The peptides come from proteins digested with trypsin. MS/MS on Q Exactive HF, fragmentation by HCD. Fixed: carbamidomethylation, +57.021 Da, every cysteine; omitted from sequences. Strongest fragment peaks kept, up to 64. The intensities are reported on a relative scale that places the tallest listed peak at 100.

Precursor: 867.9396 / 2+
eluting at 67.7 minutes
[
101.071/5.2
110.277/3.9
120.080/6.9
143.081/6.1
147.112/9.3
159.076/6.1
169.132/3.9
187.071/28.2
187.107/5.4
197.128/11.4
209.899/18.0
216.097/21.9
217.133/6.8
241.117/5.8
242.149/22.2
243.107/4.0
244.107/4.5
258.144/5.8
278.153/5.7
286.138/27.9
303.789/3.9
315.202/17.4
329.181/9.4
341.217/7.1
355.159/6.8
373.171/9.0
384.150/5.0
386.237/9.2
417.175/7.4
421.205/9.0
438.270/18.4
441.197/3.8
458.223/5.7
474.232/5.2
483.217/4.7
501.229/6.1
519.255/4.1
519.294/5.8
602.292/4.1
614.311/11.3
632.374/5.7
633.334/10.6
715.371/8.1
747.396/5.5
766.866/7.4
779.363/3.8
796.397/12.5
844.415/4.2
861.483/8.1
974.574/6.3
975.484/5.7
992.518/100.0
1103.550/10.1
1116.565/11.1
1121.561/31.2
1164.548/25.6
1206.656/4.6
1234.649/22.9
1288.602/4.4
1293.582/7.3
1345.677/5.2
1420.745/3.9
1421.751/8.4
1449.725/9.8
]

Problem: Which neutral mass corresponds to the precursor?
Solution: 1733.865 Da, obtained as 2 × (m/z − 1.00728).

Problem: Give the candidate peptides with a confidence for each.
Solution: DAVSQLEPVYNQLMK, 99%

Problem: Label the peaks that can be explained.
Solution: {"y1": 147.112, "y2": 278.153, "y4": 519.294, "y5": 633.334, "y6": 796.397, "y8": 992.518, "y9": 1121.561, "y10": 1234.649, "y12": 1449.725, "b2": 187.071, "b3": 286.138, "b4": 373.171, "b5": 501.229, "b6": 614.311, "y8-NH3": 975.484, "y9-H2O": 1103.550, "y11-NH3": 1345.677, "b4-H2O": 355.159, "b5-H2O": 483.217, "a2": 159.076, "a3": 258.144, "int. PV-CO": 169.132, "int. VS": 187.107, "int. PV": 197.128, "int. SQ": 216.097, "int. NQ": 243.107, "int. SQL": 329.181, "int. SQLE": 458.223, "int. PVYN": 474.232, "int. YNQL": 519.255, "int. PVYNQ": 602.292, "int. PVYNQL": 715.371, "Imm-Q": 101.071}
Probably mixed in: AAVAGGTTMIIDFVAPAK (2+), giving b2 143.081, b3 242.149, y3 315.202, y4 386.237, y6 632.374, y7 747.396, y14 1420.745